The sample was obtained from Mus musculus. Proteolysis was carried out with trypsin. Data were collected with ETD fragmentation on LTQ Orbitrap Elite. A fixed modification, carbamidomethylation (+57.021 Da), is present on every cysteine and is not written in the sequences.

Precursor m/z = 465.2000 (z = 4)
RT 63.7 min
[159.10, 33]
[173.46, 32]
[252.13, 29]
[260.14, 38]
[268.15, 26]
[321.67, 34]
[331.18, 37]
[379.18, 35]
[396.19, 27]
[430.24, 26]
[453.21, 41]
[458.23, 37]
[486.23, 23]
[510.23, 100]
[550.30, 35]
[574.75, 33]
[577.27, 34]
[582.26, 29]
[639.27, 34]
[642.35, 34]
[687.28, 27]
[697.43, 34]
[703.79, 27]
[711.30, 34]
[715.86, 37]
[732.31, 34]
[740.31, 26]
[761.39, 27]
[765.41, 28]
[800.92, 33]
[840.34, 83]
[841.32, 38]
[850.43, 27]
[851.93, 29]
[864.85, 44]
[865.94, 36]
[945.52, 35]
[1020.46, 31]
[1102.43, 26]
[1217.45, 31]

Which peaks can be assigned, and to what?
mz,ion
510.23,z(8)^2
840.34,c(8)
864.85,c(15)^2
453.21,c(5)
379.18,z(6)^2
321.67,z(5)^2
732.31,z(12)^2
711.30,c(7)
639.27,z(10)^2
574.75,z(9)^2
1217.45,c(11)
1020.46,z(8)+H
582.26,c(6)
252.13,c(2)
687.28,c(12)^2
396.19,c(4)
703.79,z(11)^2
1102.43,c(10)
268.15,z(2)
486.23,z(4)

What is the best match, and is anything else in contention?
FSSGGEEEDFDRSMHK (99%)

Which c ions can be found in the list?
c2, c4, c5, c6, c7, c8, c10, c11, c12 and c15.

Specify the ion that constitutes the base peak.
For m/z 510.23, the assignment is z(8)^2: the last 8 residues (DFDRSMHK), charge 2+.

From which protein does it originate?
Actin-binding LIM protein 3 (Ablim3, Q69ZX8), residues 501 to 516.